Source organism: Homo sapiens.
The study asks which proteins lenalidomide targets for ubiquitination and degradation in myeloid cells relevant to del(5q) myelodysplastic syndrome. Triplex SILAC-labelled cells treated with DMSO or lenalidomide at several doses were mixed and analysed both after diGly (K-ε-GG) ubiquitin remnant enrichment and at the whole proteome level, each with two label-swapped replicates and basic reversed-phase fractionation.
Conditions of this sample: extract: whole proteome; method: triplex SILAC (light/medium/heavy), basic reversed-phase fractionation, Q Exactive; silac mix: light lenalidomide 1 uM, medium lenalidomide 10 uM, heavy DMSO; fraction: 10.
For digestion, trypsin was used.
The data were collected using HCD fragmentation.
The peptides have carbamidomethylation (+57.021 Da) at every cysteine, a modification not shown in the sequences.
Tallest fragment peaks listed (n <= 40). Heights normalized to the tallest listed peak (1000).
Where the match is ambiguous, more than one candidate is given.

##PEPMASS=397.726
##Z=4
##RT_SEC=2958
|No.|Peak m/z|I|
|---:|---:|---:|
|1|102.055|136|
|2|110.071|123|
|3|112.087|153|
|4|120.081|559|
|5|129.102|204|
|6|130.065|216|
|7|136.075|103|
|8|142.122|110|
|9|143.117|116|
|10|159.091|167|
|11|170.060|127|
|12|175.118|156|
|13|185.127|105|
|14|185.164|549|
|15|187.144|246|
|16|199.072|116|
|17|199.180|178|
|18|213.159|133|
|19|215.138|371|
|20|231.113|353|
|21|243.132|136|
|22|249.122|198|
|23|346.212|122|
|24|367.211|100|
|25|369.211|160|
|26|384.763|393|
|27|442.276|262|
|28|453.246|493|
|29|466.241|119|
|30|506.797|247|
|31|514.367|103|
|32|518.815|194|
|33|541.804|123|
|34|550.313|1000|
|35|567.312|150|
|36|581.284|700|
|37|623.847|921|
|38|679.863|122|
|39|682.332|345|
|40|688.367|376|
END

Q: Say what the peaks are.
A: 175.118 [y_1] | 384.763 [y_6^2+] | 442.276 [y_7^2+] | 506.797 [y_8^2+] | 550.313 [y_9^2+] | 367.211 [y_9^3+] | 623.847 [y_10^2+] | 688.367 [y_11^2+] | 213.159 [b_2] | 541.804 [y_9-NH3^2+] | 185.164 [a_2] | 215.138 [internal IE-CO] | 243.132 [internal IE] | 102.055 [imm(E)] | 112.087 [imm(R-NH3)] | 120.081 [imm(F)]

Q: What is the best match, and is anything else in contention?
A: VIEFSEDKVRIPR, 99%

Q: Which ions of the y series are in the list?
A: y1, y6, y7, y8, y9, y10 and y11.